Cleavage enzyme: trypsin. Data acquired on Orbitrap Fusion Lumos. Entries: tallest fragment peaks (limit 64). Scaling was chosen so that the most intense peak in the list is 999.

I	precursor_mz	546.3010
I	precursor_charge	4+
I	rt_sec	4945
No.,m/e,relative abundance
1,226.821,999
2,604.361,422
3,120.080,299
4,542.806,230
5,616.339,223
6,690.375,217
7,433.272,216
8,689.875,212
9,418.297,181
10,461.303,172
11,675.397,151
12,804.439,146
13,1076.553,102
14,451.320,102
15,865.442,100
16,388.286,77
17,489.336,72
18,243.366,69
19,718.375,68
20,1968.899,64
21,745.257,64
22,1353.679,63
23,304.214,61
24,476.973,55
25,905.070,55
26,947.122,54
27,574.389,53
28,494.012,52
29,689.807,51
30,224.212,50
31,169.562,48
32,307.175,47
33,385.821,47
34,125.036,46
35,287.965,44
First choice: (+304.21)-LADAEFFFNTDRK(+304.21)
Certainty: 99%
Competing matches: nothing close
Modifications: a TMTpro tag on the N-terminus and a TMTpro tag on K13 | Precursor error: +1.5 ppm | Explained intensity: 47% | Bond coverage: 9 of 12 | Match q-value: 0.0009 | Observed mass: 2181.175 Da
Peaks accounted for: Imm-F at 120.080, y2++ at 304.214, b1 at 418.297, y1 at 451.320, b2 at 489.336, y6++ at 542.806, b3 at 604.361, y7++ at 616.339, b4 at 675.397, y8++ at 689.875, y8++ isotope at 690.375, b5 at 804.439